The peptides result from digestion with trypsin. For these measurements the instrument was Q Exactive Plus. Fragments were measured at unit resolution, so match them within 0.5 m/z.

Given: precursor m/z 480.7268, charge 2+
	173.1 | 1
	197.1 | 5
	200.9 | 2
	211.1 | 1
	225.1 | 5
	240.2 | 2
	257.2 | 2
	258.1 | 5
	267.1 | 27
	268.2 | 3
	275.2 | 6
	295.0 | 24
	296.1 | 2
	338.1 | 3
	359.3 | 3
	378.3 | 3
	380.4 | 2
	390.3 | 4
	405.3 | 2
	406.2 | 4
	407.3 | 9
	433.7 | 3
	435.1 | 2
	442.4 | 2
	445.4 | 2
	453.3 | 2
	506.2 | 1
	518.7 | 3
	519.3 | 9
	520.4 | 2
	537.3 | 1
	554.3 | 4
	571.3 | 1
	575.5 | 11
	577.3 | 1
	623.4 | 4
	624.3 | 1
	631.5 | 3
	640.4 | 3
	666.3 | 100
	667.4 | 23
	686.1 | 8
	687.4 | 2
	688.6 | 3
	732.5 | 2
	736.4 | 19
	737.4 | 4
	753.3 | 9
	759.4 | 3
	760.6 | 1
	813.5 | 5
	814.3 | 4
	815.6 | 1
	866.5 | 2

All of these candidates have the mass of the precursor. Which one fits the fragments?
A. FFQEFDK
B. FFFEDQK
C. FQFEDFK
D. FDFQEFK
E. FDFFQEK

FFFEDQK, option B.

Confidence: 0.99
Interpreted peaks:
mz,ion
257.2,y2-H2O
258.1,y2-NH3
267.1,a2
275.2,y2
295.0,b2
390.3,y3
407.3,y6²⁺
442.4,b3
519.3,y4
520.4,y4 iso1
571.3,b4
666.3,y5
667.4,y5 iso1
686.1,b5
813.5,y6